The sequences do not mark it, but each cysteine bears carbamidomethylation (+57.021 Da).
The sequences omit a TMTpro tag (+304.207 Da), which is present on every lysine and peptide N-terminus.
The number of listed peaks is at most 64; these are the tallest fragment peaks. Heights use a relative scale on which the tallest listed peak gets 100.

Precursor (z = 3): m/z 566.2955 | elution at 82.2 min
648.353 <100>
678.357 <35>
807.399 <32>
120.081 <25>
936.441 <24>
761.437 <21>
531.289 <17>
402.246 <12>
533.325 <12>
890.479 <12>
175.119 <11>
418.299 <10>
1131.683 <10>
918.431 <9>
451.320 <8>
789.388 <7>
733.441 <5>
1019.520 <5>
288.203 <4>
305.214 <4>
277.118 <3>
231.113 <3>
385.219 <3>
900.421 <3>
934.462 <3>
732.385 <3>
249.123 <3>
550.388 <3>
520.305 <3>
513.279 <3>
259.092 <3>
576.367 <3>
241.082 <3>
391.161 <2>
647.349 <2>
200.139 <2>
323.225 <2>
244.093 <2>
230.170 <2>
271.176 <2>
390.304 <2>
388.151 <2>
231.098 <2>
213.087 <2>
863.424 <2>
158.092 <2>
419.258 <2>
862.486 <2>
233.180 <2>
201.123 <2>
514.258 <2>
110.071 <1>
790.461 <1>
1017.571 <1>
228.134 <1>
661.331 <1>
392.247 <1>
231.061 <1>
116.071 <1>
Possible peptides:
* LDDIEEFENIR - confident
Mods: only the fixed ones; Elemental formula: C68[13C]7H118N16[15N]2O26; Error: +0.4 ppm; Matched intensity: 86%; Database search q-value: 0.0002; Precursor neutral mass: 1695.865 Da; Order not shown by the fragments: none
Matched peaks: 120.08 = imm(F); 158.09 = y1-NH3; 175.12 = y1; 200.14 = int. NI-CO; 228.13 = int. NI; 231.06 = int. DD; 231.10 = int. EE-CO; 241.08 = int. EE-H2O; 244.09 = int. EN; 249.12 = int. EF-CO; 259.09 = int. EE; 271.18 = y2-NH3; 277.12 = int. EF; 288.20 = y2; 305.21 = intact tag; 385.22 = y3-NH3; 390.30 = a1; 391.16 = int. FEN; 402.25 = y3; 418.30 = b1; 513.28 = y4-H2O; 514.26 = y4-NH3; 531.29 = y4; 533.33 = b2; 648.35 = b3; 661.33 = y5-NH3; 678.36 = y5; 733.44 = a4; 761.44 = b4; 789.39 = y6-H2O; 807.40 = y6; 862.49 = a5; 890.48 = b5; 918.43 = y7-H2O; 936.44 = y7; 1019.52 = b6

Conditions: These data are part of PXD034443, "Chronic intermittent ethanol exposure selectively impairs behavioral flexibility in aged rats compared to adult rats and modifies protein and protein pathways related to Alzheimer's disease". The origin of the sample is Rattus norvegicus. Recorded for this sample: material: hippocampus; time: aged (70 weeks old at start); tmt mix: ethanol gavage and water gavage rats; fraction: 9. Cleavage enzyme: trypsin. Analysis was carried out on Q Exactive HF.